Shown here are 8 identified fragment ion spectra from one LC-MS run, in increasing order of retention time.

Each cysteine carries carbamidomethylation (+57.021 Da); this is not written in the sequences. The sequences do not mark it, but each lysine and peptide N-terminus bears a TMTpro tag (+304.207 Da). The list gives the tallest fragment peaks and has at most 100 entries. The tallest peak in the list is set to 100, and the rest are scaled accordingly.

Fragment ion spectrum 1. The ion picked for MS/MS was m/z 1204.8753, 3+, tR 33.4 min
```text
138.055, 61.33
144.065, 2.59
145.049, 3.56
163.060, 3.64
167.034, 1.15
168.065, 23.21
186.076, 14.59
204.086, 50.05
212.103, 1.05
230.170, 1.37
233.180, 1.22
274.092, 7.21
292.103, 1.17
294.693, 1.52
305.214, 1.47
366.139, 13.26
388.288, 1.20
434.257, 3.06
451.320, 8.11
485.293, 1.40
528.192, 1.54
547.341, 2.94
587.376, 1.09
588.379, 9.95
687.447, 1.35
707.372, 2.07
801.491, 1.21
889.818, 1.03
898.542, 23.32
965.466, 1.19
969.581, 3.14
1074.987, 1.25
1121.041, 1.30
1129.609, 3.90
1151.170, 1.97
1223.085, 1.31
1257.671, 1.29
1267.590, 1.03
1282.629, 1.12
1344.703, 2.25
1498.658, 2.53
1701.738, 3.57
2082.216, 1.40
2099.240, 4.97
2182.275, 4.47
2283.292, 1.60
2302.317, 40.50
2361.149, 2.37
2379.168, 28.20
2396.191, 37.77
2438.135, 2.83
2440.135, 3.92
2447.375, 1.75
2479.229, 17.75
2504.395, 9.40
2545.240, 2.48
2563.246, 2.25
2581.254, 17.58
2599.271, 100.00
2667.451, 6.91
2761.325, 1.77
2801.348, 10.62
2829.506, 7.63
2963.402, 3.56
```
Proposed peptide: EICSGNSSQCAPNVHK carrying about 1216 Da of N-glycan of unsettled composition (0.90)
Assigned peaks: 2599.27 = Y1, 138.06 = HexNAc fragment oxonium, 204.09 = HexNAc oxonium, 2396.19 = Y0, 898.54 = y5, 168.07 = HexNAc-2H2O oxonium, 186.08 = HexNAc-H2O oxonium, 366.14 = HexHexNAc oxonium, 588.38 = y2, 451.32 = y1, 1129.61 = y7, 969.58 = y6, 434.26 = b1, 547.34 = b2, 144.07 = HexNAc fragment oxonium, 1498.66 = b11, 1344.70 = y9, 707.37 = b3, 528.19 = Hex2HexNAc oxonium, 294.69 = y2^2, 305.21 = intact tag, 485.29 = y6^2, 687.45 = y3, 1257.67 = y8, 801.49 = y4, 965.47 = b6, 212.10 = internal PN, 1267.59 = b9

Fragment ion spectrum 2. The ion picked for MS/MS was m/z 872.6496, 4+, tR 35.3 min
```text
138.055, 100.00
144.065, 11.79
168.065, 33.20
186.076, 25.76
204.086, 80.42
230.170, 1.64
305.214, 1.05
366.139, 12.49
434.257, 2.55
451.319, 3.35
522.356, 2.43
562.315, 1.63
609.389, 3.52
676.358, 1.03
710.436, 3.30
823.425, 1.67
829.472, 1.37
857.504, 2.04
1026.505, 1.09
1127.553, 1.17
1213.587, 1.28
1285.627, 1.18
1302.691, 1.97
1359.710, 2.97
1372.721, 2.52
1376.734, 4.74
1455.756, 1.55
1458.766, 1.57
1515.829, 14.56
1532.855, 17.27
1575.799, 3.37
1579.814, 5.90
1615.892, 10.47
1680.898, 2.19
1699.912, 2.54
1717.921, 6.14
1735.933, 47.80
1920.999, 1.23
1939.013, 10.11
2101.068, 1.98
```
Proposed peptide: EQNFTSAK carrying about 1955 Da of N-glycan of unsettled composition (0.90)
Assigned peaks: 138.06 = HexNAc fragment oxonium, 204.09 = HexNAc oxonium, 1735.93 = Y1, 168.07 = HexNAc-2H2O oxonium, 186.08 = HexNAc-H2O oxonium, 1532.86 = Y0, 366.14 = HexHexNAc oxonium, 144.07 = HexNAc fragment oxonium, 1939.01 = Y2, 609.39 = y3, 451.32 = y1, 710.44 = y4, 434.26 = b1, 522.36 = y2, 857.50 = y5, 2101.07 = Y3, 823.43 = b4, 562.32 = b2, 305.21 = intact tag, 676.36 = b3

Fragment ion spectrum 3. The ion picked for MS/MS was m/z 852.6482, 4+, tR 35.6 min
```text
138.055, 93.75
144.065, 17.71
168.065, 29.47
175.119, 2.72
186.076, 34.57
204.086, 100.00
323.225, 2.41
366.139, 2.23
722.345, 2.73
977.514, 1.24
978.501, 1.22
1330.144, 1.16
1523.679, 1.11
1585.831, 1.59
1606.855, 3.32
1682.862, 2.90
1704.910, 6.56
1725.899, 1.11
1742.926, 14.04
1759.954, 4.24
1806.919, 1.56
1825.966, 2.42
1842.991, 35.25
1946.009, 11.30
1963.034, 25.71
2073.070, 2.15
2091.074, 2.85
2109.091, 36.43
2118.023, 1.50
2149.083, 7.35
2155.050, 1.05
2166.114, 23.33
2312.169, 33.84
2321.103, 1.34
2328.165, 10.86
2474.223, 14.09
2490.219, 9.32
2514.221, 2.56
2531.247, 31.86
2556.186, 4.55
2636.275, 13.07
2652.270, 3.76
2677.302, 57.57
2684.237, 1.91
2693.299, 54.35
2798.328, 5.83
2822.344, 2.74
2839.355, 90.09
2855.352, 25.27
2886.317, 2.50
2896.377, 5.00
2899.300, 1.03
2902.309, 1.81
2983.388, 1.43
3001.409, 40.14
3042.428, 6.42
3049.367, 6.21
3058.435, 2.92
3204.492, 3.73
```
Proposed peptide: GACEVRPLGNLN[Glycan:HexNAc5Hex3Fuc1]R (0.90)
Bonds covered: 3 of 12; Species: Rattus norvegicus
Assigned peaks: 204.09 = HexNAc oxonium, 138.06 = HexNAc fragment oxonium, 2109.09 = Y1+Fuc, 186.08 = HexNAc-H2O oxonium, 2312.17 = Y2+Fuc, 168.07 = HexNAc-2H2O oxonium, 1963.03 = Y1, 2166.11 = Y2, 144.07 = HexNAc fragment oxonium, 2328.17 = Y3, 2490.22 = Y4, 1759.95 = Y0, 2652.27 = Y5, 722.35 = b4, 175.12 = y1, 366.14 = HexHexNAc oxonium, 1585.83 = b12, 977.51 = b6

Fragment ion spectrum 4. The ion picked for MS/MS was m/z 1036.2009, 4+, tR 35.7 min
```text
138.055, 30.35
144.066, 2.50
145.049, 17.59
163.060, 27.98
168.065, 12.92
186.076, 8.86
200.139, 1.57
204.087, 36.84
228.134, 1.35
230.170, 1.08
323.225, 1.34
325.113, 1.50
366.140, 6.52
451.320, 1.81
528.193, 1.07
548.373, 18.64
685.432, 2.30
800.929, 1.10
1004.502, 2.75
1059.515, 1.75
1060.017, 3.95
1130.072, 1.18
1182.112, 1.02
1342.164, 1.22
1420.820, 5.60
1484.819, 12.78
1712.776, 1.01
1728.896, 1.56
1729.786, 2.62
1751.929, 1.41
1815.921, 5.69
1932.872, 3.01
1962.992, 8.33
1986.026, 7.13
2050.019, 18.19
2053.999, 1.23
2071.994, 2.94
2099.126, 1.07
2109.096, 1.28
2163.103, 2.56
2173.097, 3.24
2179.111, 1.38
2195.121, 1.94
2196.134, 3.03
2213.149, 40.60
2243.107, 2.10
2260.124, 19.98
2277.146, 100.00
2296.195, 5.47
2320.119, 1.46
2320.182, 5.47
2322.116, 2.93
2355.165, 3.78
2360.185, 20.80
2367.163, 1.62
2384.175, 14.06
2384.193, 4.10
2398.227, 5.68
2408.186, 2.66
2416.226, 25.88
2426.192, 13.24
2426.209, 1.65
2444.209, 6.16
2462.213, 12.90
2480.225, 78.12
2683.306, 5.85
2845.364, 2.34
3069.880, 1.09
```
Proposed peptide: N[Glycan:HexNAc2Hex9]LSFSEDGYQM[Oxidation]HPK (0.90)
Bonds covered: 3 of 13; Species: Rattus norvegicus
Assigned peaks: 2277.15 = Y0, 2480.23 = Y1, 204.09 = HexNAc oxonium, 138.06 = HexNAc fragment oxonium, 548.37 = y2, 168.07 = HexNAc-2H2O oxonium, 186.08 = HexNAc-H2O oxonium, 366.14 = HexHexNAc oxonium, 2683.31 = Y2, 1729.79 = b12, 144.07 = HexNAc fragment oxonium, 2845.36 = Y3, 685.43 = y3, 451.32 = y1, 1342.16 = Y2^2, 528.19 = Hex2HexNAc oxonium, 1712.78 = b12-NH3

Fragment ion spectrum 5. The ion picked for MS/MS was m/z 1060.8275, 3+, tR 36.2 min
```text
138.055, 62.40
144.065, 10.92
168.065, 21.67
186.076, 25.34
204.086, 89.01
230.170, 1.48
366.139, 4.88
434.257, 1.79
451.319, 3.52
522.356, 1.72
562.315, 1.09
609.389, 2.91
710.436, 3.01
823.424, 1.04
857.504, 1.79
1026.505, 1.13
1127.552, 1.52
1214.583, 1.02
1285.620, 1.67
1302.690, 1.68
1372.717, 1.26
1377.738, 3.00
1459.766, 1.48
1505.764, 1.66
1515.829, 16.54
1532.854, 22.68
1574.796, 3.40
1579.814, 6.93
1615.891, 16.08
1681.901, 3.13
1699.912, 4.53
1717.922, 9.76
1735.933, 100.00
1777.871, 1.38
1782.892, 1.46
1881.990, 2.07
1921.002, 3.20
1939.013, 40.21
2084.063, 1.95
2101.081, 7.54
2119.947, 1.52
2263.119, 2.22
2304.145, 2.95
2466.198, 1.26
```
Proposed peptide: EQN[Glycan:HexNAc5Hex3Fuc1]FTSAK (0.90)
Bonds covered: 7 of 7; Species: Rattus norvegicus
Assigned peaks: 1735.93 = Y1, 204.09 = HexNAc oxonium, 138.06 = HexNAc fragment oxonium, 1939.01 = Y2, 186.08 = HexNAc-H2O oxonium, 1532.85 = Y0, 168.07 = HexNAc-2H2O oxonium, 144.07 = HexNAc fragment oxonium, 2101.08 = Y3, 366.14 = HexHexNAc oxonium, 451.32 = y1, 710.44 = y4, 609.39 = y3, 2263.12 = Y4, 1881.99 = Y1+Fuc, 434.26 = b1, 857.50 = y5, 522.36 = y2, 562.32 = b2, 823.42 = b4

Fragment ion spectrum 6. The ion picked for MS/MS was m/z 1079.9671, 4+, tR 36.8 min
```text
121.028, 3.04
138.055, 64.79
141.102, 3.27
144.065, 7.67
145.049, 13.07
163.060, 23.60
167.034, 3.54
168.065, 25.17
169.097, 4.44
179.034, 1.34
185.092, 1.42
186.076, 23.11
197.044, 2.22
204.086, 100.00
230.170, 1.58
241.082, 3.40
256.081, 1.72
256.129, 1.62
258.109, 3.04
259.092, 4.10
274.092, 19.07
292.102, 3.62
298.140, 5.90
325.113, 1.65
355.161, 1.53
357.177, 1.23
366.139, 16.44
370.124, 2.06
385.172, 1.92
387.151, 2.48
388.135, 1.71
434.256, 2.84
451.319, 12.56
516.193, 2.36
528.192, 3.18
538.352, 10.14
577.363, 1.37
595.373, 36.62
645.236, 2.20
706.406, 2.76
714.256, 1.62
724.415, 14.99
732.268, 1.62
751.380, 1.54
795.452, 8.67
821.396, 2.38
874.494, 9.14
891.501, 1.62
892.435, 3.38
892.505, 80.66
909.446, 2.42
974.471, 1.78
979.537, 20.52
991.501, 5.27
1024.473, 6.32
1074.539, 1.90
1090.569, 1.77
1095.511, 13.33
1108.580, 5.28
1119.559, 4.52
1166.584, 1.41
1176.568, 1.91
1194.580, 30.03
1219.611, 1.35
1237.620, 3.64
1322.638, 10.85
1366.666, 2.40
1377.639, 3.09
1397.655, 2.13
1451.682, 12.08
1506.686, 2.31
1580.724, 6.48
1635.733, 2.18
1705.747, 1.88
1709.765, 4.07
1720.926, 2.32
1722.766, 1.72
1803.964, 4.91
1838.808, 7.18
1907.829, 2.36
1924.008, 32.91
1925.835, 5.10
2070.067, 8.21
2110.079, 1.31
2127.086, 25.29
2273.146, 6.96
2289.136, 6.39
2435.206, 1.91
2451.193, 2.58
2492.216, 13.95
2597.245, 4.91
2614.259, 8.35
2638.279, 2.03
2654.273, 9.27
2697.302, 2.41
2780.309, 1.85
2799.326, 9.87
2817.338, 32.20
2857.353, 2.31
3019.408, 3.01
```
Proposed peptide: ENGTDAVQEEEESPAEGSK with an N-glycan of about 1703 Da, composition not settled (0.90)
Assigned peaks: 204.09 = HexNAc oxonium, 892.51 = y6, 138.06 = HexNAc fragment oxonium, 595.37 = y3, 2817.34 = Y1, 168.07 = HexNAc-2H2O oxonium, 186.08 = HexNAc-H2O oxonium, 979.54 = y7, 366.14 = HexHexNAc oxonium, 724.42 = y4, 451.32 = y1, 538.35 = y2, 874.49 = y6-H2O, 795.45 = y5, 2614.26 = Y0, 144.07 = HexNAc fragment oxonium, 298.14 = internal PAE, 1108.58 = y8, 991.50 = b7, 1119.56 = b8, 169.10 = internal PA, 259.09 = internal EE, 1237.62 = y9, 241.08 = internal EE-H2O, 892.44 = b6, 141.10 = internal PA-CO, 528.19 = Hex2HexNAc oxonium, 1377.64 = b10, 258.11 = internal QE, 434.26 = b1, 706.41 = y4-H2O, 387.15 = internal QEE, 1366.67 = y10, 821.40 = b5, 516.19 = internal QEEE, 1506.69 = b11, 1635.73 = b12, 370.12 = internal EEE-H2O, 385.17 = internal ESPA, 1705.75 = b13-NH3, 974.47 = b7-NH3, 1090.57 = y8-H2O, 1722.77 = b13, 388.14 = internal EEE, 256.13 = internal SPA, 355.16 = internal PAEG, 185.09 = internal SP, 577.36 = y3-H2O, 1219.61 = y9-H2O, 357.18 = internal VQE

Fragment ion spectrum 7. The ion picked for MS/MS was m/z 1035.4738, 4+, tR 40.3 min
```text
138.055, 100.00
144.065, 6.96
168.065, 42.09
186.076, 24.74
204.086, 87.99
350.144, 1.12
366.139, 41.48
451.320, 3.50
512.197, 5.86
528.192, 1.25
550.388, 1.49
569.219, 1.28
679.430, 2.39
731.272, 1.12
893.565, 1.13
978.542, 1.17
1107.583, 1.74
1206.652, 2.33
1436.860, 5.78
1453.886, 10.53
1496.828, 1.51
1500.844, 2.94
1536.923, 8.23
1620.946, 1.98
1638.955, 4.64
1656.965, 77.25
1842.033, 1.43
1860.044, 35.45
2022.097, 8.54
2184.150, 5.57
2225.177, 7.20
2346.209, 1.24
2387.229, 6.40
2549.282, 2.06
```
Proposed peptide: ANATIEVK, glycosylated (about 2685 Da of glycan, composition uncertain) (0.90)
Assigned peaks: 138.06 = HexNAc fragment oxonium, 204.09 = HexNAc oxonium, 1656.97 = Y1, 168.07 = HexNAc-2H2O oxonium, 366.14 = HexHexNAc oxonium, 1860.04 = Y2, 186.08 = HexNAc-H2O oxonium, 1453.89 = Y0, 2022.10 = Y3, 144.07 = HexNAc fragment oxonium, 2184.15 = Y4, 451.32 = y1, 679.43 = y3, 550.39 = y2, 528.19 = Hex2HexNAc oxonium, 2346.21 = Y5, 893.57 = y5

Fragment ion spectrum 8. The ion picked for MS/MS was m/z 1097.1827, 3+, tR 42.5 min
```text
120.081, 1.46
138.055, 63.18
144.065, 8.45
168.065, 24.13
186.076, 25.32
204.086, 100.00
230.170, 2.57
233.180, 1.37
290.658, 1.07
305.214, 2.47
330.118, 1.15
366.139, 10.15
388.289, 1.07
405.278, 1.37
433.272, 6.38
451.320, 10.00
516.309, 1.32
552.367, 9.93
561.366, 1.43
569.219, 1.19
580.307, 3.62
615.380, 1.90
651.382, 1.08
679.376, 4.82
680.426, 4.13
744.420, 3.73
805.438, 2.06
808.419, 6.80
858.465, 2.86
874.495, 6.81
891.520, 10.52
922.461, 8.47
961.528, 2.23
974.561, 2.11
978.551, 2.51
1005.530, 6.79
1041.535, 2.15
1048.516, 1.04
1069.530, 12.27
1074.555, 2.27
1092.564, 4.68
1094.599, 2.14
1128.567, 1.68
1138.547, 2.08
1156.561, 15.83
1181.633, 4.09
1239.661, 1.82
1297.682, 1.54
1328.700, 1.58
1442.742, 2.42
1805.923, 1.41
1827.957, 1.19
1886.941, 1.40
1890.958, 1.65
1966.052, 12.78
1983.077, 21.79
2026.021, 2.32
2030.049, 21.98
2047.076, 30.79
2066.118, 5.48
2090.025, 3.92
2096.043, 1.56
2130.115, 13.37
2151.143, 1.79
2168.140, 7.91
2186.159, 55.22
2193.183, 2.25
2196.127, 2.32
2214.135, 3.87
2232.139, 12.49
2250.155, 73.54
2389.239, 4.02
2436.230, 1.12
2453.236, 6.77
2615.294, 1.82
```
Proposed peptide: QM[Oxidation]VENFSPNQTK carrying about 1241 Da of N-glycan of unsettled composition, taking the precursor as the M+1 isotope peak (0.90)
Assigned peaks: 204.09 = HexNAc oxonium, 2250.16 = Y1, 138.06 = HexNAc fragment oxonium, 2047.08 = Y0, 186.08 = HexNAc-H2O oxonium, 168.07 = HexNAc-2H2O oxonium, 1156.56 = b7, 1069.53 = b6, 891.52 = y5, 366.14 = HexHexNAc oxonium, 451.32 = y1, 552.37 = y2, 922.46 = b5, 144.07 = HexNAc fragment oxonium, 874.50 = y5-NH3, 808.42 = b4, 1005.53 = b6-CH4SO, 2453.24 = Y2, 433.27 = b1, 679.38 = b3, 1092.56 = b7-CH4SO, 680.43 = y3, 744.42 = b4-CH4SO, 580.31 = b2, 858.47 = b5-CH4SO, 978.55 = y6, 305.21 = intact tag, 961.53 = y6-NH3, 1041.54 = a6, 1138.55 = b7-H2O, 615.38 = b3-CH4SO, 1239.66 = y8, 2615.29 = Y3, 1128.57 = a7, 120.08 = immonium F, 405.28 = a1, 516.31 = b2-CH4SO, 651.38 = a3

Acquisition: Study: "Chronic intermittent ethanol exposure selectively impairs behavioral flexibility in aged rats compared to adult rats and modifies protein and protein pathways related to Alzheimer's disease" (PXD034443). Source species: Rattus norvegicus. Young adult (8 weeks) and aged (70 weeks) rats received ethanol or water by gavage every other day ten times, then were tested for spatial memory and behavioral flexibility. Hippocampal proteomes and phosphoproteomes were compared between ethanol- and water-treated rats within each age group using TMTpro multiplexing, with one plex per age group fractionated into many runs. Sample details: material: hippocampus; time: young adult (8 weeks old at start); tmt mix: ethanol gavage and water gavage rats; fraction: 21. The digest was prepared with trypsin. Instrument of acquisition: Q Exactive HF.